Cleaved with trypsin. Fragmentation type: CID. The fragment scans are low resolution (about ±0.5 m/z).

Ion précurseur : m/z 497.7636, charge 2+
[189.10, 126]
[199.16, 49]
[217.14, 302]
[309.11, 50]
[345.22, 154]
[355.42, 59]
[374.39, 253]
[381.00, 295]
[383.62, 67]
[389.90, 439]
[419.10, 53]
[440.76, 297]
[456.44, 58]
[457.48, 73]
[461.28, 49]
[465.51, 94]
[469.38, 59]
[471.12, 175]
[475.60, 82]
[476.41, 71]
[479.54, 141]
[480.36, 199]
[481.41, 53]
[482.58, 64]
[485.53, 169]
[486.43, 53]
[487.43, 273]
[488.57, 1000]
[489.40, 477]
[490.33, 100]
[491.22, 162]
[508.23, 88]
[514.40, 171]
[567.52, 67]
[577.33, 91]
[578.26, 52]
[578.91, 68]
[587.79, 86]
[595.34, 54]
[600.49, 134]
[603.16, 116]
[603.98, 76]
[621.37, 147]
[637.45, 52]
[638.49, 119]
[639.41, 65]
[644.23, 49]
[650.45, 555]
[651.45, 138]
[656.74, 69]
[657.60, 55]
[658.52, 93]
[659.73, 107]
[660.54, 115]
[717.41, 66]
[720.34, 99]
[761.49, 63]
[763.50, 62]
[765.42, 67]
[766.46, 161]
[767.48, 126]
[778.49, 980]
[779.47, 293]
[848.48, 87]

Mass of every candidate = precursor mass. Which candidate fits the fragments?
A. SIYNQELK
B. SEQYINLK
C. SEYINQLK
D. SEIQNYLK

SEQYINLK, option B. Per candidate, the matched b and y ions number 1 for A, 10 for B, 4 for C and 4 for D.

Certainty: 99%
Ion assignments: [(189.10, "a2"), (199.16, "b2-H2O"), (217.14, "b2"), (345.22, "b3"), (374.39, "y3"), (389.90, "y6 2+"), (469.38, "y4-H2O"), (487.43, "y4"), (488.57, "p-H2O 2+"), (491.22, "b4-NH3"), (508.23, "b4"), (621.37, "b5"), (650.45, "y5"), (651.45, "y5 13C"), (717.41, "b6-H2O"), (761.49, "y6-NH3"), (778.49, "y6"), (779.47, "y6 13C"), (848.48, "b7")]